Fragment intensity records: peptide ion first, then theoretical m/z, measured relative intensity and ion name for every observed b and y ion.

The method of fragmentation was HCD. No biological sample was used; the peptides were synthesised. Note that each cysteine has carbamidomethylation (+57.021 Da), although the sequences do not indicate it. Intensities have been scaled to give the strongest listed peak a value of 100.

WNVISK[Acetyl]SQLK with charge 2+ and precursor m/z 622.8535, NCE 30
| 147.113 | 19 | <y1>;
| 260.197 | 13 | <y2>;
| 301.130 | 82 | <b2>;
| 388.255 | 6 | <y3>;
| 400.198 | 36 | <b3>;
| 423.258 | 2 | <y7²⁺>;
| 472.792 | 2 | <y8²⁺>;
| 475.287 | 21 | <y4>;
| 645.393 | 17 | <y5>;
| 732.425 | 98 | <y6>;
| 845.509 | 100 | <y7>;
| 944.578 | 69 | <y8>;
| 985.510 | 3 | <b8>;
| 1058.620 | 28 | <y9>

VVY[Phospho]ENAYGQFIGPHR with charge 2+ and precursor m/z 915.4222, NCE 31
| 175.119 | 22 | <y1>;
| 199.144 | 25 | <b2>;
| 409.231 | 24 | <y3>;
| 442.174 | 47 | <b3>;
| 466.252 | 100 | <y4>;
| 571.216 | 14 | <b4>;
| 579.336 | 28 | <y5>;
| 685.259 | 12 | <b5>;
| 726.405 | 33 | <y6>;
| 756.296 | 23 | <b6>;
| 816.354 | 9 | <y13²⁺>;
| 854.463 | 14 | <y7>;
| 865.888 | 3 | <y14²⁺>;
| 911.485 | 85 | <y8>;
| 919.360 | 4 | <b7>;
| 976.381 | 3 | <b8>;
| 1074.548 | 74 | <y9>;
| 1145.585 | 38 | <y10>;
| 1259.628 | 29 | <y11>;
| 1388.671 | 15 | <y12>;
| 1631.700 | 9 | <y13>

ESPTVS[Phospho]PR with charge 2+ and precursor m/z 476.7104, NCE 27
| 175.119 | 7 | <y1>;
| 217.082 | 5 | <b2>;
| 272.172 | 24 | <y2>;
| 368.673 | 100 | <y6²⁺>;
| 412.189 | 5 | <y7²⁺>;
| 439.170 | 13 | <y3>;
| 538.238 | 7 | <y4>;
| 639.286 | 11 | <y5>;
| 736.339 | 20 | <y6>

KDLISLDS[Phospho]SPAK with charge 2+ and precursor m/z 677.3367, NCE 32
| 147.113 | 78 | <y1>;
| 244.129 | 87 | <b2>;
| 315.203 | 73 | <y3>;
| 357.213 | 100 | <b3>;
| 402.235 | 35 | <y4>;
| 470.297 | 51 | <b4>;
| 569.233 | 22 | <y5>;
| 785.440 | 24 | <b7>;
| 884.376 | 51 | <y8>;
| 1110.544 | 27 | <y10>;
| 1225.571 | 24 | <y11>